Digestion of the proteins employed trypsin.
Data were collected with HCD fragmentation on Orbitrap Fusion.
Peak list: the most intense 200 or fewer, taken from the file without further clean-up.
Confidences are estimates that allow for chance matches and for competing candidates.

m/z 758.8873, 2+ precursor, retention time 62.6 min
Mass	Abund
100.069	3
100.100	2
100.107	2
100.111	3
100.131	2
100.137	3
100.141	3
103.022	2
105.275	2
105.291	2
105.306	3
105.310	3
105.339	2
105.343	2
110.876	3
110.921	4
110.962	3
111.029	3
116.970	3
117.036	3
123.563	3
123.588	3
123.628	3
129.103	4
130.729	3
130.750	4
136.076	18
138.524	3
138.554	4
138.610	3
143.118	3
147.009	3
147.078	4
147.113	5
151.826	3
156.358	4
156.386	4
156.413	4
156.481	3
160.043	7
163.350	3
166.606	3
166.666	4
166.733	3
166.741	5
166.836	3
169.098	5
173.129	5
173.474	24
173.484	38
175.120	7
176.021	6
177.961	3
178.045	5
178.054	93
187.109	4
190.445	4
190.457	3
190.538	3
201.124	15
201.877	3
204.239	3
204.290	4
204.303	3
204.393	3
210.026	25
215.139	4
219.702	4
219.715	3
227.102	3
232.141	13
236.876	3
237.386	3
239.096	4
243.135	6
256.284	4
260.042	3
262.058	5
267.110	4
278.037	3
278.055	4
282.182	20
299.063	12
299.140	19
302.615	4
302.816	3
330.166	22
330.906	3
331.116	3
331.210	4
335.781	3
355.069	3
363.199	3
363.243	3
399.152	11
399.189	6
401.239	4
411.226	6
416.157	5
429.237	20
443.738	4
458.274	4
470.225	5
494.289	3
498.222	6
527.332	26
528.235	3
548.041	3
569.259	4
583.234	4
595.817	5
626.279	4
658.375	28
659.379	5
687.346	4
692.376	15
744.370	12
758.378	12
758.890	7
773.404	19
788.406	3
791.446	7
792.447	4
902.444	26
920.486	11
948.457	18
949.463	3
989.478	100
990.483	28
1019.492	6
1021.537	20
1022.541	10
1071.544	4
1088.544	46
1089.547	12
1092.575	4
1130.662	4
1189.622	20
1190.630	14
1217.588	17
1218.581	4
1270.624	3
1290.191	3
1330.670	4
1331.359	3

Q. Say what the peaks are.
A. y1 at 175.12; y2 at 232.14; y3 at 331.21; y5 at 527.33; y6 at 658.38; y7 at 773.40; y8 at 902.44; y9 at 989.48; y10 at 1088.54; y11 at 1217.59; y12 at 1330.67; b2 at 187.11; b4 at 429.24; b2-H2O at 169.10; b3-H2O at 282.18; b4-H2O at 411.23; a4 at 401.24; parent++ at 758.89; internal SLE at 330.17; y6 13C at 659.38; y9 13C at 990.48; y10 13C at 1089.55; y11 13C at 1218.58

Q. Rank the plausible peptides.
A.
  VSLEVSEDMPVVGR, secure, 99%

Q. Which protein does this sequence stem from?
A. Type III pantothenate kinase (coaX, Q72F93), residues 175 to 188.

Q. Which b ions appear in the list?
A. b2 and b4.